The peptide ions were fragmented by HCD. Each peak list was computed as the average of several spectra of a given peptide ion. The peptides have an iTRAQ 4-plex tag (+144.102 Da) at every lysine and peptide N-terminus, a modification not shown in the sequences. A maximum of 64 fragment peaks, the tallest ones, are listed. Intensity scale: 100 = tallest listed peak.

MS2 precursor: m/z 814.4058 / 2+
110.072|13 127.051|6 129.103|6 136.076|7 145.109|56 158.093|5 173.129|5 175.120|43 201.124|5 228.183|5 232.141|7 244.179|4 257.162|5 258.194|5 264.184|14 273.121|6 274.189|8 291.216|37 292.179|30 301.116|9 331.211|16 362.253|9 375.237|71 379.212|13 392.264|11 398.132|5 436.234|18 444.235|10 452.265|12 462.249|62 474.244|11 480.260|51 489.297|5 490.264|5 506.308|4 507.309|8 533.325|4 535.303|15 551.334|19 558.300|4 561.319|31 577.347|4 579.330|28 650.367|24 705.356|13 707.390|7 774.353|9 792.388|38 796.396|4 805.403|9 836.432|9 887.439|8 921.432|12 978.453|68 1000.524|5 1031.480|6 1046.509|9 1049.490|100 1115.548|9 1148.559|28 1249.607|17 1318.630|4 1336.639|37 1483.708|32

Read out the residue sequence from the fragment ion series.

The precursor appears at m/z 814.4058 with charge 2+; its neutral mass is 1626.797 Da.

Starting from water plus a proton (19.018), the y series reads from the C-terminus:
y1 175.120: +156.102 = R
y2 274.189: +99.069 = V
y3 375.237: +101.048 = T
y4 490.264: +115.027 = D
y? 705.356: +215.092 = a gap that could be N + T, or Q + S
y? 792.388: +87.032 = S
y? 921.432: +129.044 = E
y? 978.453: +57.021 = G
y? 1049.490: +71.037 = A
y? 1148.559: +99.069 = V
y? 1249.607: +101.048 = T
y? 1336.639: +87.032 = S
From the end of the y ladder to the whole peptide (MH+): 291.17 = F with the terminal +144.10

The b series is read from the N-terminus and starts from a proton (1.007):
b1 292.179: +291.172 = F with the terminal +144.10
b2 379.212: +87.033 = S
b3 480.260: +101.048 = T
b4 579.330: +99.070 = V
b5 650.367: +71.037 = A
b6 707.390: +57.023 = G
b7 836.432: +129.042 = E

From these steps alone: FSTVAGES(215.092 Da)DTVR.

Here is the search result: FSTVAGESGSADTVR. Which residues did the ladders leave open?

GSA weighs 215.091, for the gap of 215.092.
Calculated mass 1626.797 Da; observed 1626.797 Da.

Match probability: 99%
Interpreted peaks: whole tag = 145.11, y1-NH3+ = 158.09, internal TV-CO = 173.13, y1+ = 175.12, internal TV = 201.12, y2-NH3+ = 257.16, a1+ = 264.18, y2+ = 274.19, b1+ = 292.18, y3+ = 375.24, b2+ = 379.21, a3+ = 452.27, b3-H2O+ = 462.25, b3+ = 480.26, y4+ = 490.26, a4+ = 551.33, b4+ = 579.33, b5+ = 650.37, y7+ = 705.36, b6+ = 707.39, y8+ = 792.39, precursor-H2O++ = 805.40, b7+ = 836.43, y9+ = 921.43, y10+ = 978.45, y11-H2O+ = 1031.48, y11+ = 1049.49, y12+ = 1148.56, y13+ = 1249.61, y14-H2O+ = 1318.63, y14+ = 1336.64